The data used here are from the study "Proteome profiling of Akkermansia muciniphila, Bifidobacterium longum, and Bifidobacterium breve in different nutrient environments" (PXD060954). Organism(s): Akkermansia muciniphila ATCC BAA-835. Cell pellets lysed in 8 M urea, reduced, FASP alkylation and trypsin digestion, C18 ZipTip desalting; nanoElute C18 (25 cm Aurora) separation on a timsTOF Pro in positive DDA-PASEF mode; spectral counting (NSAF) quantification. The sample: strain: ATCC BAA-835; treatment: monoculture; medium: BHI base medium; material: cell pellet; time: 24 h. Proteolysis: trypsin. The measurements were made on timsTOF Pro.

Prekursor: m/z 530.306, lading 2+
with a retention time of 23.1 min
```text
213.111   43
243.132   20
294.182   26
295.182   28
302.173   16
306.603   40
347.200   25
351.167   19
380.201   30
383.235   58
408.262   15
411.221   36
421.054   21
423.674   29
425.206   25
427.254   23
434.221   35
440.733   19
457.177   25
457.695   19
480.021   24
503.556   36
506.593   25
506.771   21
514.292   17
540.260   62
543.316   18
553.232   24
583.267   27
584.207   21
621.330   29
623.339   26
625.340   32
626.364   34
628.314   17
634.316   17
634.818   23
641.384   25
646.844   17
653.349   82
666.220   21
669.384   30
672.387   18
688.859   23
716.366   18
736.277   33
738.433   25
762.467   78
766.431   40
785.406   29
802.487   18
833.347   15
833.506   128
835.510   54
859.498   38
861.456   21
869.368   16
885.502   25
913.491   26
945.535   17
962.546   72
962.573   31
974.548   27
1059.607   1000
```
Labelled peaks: 294.182 is y2, 762.467 is y6, 833.506 is y7, 962.546 is y8, 411.221 is b4, 540.260 is b5, 653.349 is b6, 766.431 is b7, 913.491 is b8, 945.535 is y8-NH3, 738.433 is a7, 885.502 is a8
Interpretation: PEALELLFK, probability 99%
Elemental formula: C51H82N10O14 | Calculated monoisotopic mass: 1058.6012 Da | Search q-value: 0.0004 | Measured neutral mass: 1058.597 Da